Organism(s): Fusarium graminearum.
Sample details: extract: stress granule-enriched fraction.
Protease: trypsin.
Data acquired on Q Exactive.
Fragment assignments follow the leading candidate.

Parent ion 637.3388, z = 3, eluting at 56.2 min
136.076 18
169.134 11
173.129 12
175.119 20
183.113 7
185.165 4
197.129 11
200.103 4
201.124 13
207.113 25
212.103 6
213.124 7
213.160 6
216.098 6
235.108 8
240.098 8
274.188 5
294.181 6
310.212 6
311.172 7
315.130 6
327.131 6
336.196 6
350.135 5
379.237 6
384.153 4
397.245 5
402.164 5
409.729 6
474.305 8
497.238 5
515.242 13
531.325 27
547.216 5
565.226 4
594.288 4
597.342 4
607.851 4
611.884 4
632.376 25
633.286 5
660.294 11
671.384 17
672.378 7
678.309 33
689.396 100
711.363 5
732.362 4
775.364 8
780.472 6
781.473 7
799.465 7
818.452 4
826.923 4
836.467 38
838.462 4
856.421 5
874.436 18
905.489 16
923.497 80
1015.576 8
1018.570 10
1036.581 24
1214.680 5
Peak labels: 175.119 [y1]; 274.188 [y2]; 474.305 [y4]; 531.325 [y5]; 632.376 [y6]; 689.396 [y7]; 836.467 [y8]; 923.497 [y9]; 1036.581 [y10]; 201.124 [b2]; 515.242 [b5]; 678.309 [b6]; 775.364 [b7]; 874.436 [b8]; 671.384 [y7-H2O]; 336.196 [y7-H2O²⁺]; 818.452 [y8-H2O]; 409.729 [y8-H2O²⁺]; 905.489 [y9-H2O]; 1018.570 [y10-H2O]; 607.851 [y12-H2O²⁺]; 183.113 [b2-H2O]; 311.172 [b3-H2O]; 497.238 [b5-H2O]; 660.294 [b6-H2O]; 856.421 [b8-H2O]; 173.129 [a2]; 169.134 [PV-CO internal]; 185.165 [VI-CO internal]; 197.129 [PV internal]; 200.103 [QA internal]; 207.113 [SF-CO internal]; 213.160 [VI internal]; 216.098 [SQ internal]; 235.108 [SF internal]; 310.212 [PVI internal]; 315.130 [QAD internal]; 350.135 [ADY internal]; 397.245 [PVIS internal]; 402.164 [SQAD internal]; 136.076 [imm Y]
Top candidate: LSQADYPVISFGTGSLVR [99%]
Modifications: none
Formula: C86H136N22O27
Bond coverage: 13 of 17
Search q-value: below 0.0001
Organism: Gibberella zeae
Neutral mass: 1908.995 Da